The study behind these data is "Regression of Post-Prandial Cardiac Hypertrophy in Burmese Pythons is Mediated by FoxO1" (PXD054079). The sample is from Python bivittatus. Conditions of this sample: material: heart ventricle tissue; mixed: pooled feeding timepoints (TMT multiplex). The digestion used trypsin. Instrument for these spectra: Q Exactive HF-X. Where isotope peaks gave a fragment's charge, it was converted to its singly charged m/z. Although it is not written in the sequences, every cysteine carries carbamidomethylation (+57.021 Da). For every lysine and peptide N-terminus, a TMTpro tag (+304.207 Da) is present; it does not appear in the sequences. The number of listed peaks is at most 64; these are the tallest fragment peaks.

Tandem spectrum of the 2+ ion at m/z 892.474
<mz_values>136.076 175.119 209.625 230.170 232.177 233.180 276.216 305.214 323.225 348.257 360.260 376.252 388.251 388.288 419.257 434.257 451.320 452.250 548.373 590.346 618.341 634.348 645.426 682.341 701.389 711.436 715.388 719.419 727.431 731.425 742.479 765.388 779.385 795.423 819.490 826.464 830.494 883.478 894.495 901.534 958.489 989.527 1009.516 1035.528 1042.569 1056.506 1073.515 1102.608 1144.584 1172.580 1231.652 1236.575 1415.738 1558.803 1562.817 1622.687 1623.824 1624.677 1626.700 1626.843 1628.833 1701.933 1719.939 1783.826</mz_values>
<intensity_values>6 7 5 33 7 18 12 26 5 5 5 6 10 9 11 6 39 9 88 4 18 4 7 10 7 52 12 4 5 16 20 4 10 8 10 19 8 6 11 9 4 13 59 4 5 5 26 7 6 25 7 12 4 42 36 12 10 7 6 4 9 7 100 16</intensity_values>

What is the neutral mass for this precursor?
Mass (neutral) 1782.933 Da, computed as (m/z − 1.00728) × 2.

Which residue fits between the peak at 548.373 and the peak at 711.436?
gap=163.063; residue=tyrosine (Y); residue mass=163.063

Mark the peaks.
- y2, 548.373
- b6-64, 1009.516
- y3, 711.436
- y1, 451.320
- b6, 1073.515
- intact tag, 305.214
- b7-64, 1172.580
- y4, 826.464
- b3-64, 618.341
- b4-64, 731.425
- y5, 989.527
- b7, 1236.575
- b5-64, 894.495
- b3, 682.341
- b1, 452.250
- b4, 795.423
- y7, 1231.652
- y6, 1102.608
- imm Y, 136.076
- parent-18^2+, 883.478
- b5, 958.489

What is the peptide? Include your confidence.
1) M(ox)TELYDYPK (0.99)

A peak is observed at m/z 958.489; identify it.
The ion observed at m/z 958.489 is b5. It represents the first 5 residues (MTELY), charge 1+.

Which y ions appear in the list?
y1, y2, y3, y4, y5, y6 and y7.

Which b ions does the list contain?
b1, b3, b4, b5, b6 and b7.